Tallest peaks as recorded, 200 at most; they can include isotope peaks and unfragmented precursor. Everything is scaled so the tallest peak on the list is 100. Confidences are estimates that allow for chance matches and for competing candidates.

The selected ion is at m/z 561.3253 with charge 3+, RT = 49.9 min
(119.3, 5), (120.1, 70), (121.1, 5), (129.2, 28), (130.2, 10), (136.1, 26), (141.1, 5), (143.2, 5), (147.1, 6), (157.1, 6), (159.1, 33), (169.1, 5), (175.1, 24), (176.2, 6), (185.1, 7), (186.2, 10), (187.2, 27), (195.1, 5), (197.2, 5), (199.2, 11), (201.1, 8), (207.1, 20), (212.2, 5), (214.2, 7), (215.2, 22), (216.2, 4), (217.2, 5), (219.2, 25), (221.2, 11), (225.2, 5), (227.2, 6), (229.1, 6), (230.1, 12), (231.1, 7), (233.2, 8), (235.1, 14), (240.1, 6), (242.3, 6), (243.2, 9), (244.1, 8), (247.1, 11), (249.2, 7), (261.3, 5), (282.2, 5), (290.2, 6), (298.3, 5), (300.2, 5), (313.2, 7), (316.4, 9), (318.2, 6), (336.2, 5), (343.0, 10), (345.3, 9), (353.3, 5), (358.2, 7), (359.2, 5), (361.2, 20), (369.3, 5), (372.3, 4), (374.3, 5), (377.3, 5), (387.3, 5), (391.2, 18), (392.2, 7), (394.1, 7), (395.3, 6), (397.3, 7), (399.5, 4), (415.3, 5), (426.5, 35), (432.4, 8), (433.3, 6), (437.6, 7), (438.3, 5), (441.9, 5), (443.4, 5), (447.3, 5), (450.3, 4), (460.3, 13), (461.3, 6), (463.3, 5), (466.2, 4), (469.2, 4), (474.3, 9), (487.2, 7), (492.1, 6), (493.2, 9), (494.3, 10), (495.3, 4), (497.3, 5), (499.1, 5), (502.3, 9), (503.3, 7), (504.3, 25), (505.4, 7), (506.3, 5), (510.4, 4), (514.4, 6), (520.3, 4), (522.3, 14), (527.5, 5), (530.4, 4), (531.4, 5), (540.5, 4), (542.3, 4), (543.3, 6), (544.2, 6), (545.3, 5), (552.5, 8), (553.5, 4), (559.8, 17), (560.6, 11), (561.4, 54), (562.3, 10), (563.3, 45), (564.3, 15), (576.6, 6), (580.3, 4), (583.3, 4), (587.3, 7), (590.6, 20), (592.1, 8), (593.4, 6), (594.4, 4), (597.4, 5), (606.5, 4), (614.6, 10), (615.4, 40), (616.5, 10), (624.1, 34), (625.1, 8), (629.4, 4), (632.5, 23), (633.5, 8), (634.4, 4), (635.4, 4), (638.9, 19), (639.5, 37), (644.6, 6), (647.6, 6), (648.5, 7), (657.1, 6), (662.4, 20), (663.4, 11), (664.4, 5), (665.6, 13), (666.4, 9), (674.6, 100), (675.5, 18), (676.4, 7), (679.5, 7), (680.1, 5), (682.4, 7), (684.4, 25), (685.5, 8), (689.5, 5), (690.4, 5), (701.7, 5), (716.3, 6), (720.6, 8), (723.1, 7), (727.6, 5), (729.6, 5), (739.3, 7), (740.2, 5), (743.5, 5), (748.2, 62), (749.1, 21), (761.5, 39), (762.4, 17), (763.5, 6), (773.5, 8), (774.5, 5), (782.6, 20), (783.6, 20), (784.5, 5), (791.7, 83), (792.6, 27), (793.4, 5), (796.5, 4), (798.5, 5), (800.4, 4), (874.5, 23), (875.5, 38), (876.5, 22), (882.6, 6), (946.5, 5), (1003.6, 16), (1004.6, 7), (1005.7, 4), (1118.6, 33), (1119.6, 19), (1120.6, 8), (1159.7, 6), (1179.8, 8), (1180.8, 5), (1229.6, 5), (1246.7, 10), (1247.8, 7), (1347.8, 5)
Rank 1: EIYPPSLVVPNGLKR
Probability: 90%
Modifications: none
Chemical formula: C78H128N20O21
Matched intensity: 11%
Backbone bonds with an ion: 8 of 14
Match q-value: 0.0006
Protein match: Amino acid transporter (A0A913XGW4)
Organism: Exaiptasia diaphana
Order not fixed by the main ion series: E1-I2, P5-L7, N11-K14
Labelled peaks:
175.1  y(1)
587.3  y(5)
684.4  y(6)
343.0  y(6)^2+
783.6  y(7)
882.6  y(8)
1179.8  y(11)
590.6  y(11)^2+
638.9  y(12)^2+
426.5  y(12)^3+
243.2  b(2)
800.4  b(7)
215.2  a(2)
136.1  imm Y
685.5  y(6) 13C
784.5  y(7) 13C
1180.8  y(11) 13C

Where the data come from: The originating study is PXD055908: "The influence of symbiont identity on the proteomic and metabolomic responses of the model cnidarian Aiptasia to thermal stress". The sample comes from Exaiptasia diaphana. Sample details: material: host tissue fraction (symbionts removed). The protein sample was treated with trypsin for digestion. The measurements used Orbitrap Fusion Lumos as the mass spectrometer and HCD for fragmentation. Expect fragment mass errors of up to 0.5 m/z.